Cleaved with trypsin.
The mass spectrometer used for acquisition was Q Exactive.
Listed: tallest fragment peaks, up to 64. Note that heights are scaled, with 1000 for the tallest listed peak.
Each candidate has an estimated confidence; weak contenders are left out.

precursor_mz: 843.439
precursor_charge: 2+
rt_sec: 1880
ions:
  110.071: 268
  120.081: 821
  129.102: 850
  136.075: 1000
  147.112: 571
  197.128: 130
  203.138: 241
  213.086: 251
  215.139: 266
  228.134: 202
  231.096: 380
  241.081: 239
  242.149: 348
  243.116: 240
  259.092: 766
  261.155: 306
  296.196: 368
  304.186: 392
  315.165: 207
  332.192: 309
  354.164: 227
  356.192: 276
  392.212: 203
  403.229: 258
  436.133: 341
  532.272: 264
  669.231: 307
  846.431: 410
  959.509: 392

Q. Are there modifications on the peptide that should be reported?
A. The answer is no.

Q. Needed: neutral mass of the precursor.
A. It comes to 1684.863 Da, via (m/z − 1.00728) × 2.

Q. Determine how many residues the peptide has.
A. The peptide is 15 residues long.

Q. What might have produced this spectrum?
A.
1) EELQNLINSLEAANK (99%)

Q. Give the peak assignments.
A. 147.112: y1; 261.155: y2; 332.192: y3; 403.229: y4; 532.272: y5; 846.431: y8; 959.509: y9; 259.092: b2; 129.102: y1-H2O; 315.165: y3-NH3; 241.081: b2-H2O; 354.164: b3-H2O; 231.096: a2; 356.192: LQN internal

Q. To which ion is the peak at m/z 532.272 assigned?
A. The peak at m/z 532.272 belongs to y5, i.e. the last 5 residues (EAANK), charge 1+.

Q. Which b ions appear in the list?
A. b2.

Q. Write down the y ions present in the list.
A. y1, y2, y3, y4, y5, y8 and y9.